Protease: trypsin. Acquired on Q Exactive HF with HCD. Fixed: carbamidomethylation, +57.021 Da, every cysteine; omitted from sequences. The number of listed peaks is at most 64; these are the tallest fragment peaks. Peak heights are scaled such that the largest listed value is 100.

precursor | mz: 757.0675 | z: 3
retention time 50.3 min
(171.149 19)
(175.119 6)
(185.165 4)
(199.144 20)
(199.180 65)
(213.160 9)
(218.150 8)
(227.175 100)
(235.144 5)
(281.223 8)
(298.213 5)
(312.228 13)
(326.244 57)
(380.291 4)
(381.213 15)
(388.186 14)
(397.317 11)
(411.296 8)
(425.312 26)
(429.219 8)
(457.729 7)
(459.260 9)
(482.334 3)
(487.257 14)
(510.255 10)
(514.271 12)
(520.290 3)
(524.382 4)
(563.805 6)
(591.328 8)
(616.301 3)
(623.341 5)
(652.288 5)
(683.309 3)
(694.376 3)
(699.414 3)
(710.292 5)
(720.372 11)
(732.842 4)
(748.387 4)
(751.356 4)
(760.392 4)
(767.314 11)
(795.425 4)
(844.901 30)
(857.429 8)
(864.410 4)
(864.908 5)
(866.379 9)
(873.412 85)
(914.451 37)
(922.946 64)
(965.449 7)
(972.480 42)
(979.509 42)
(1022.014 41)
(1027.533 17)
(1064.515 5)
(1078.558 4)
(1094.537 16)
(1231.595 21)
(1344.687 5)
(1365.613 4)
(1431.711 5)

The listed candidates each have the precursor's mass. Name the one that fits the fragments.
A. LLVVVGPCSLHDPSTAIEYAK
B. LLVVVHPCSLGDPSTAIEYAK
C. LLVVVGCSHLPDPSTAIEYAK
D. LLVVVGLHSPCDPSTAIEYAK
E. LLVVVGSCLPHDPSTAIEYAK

(A)
The matched b and y ions number 22 for A, 17 for B, 18 for C, 18 for D and 20 for E.

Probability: 99%
Matched peaks: 218.150 (y2), 381.213 (y3), 510.255 (y4), 623.341 (y5), 694.376 (y6), 795.425 (y7), 979.509 (y9), 1094.537 (y10), 1231.595 (y11), 616.301 (y11^2+), 1344.687 (y12), 1431.711 (y13), 844.901 (y15^2+), 873.412 (y16^2+), 922.946 (y17^2+), 972.480 (y18^2+), 1022.014 (y19^2+), 1078.558 (y20^2+), 227.175 (b2), 326.244 (b3), 425.312 (b4), 524.382 (b5), 864.410 (y16-H2O^2+), 199.180 (a2), 397.317 (a4), 171.149 (internal VV-CO), 185.165 (internal LV-CO), 199.144 (internal VV), 213.160 (internal LV), 298.213 (internal VVV), 312.228 (internal LVV), 411.296 (internal LVVV), 710.292 (internal PCSLHD), 864.908 (y16-H2O^2+ isotope)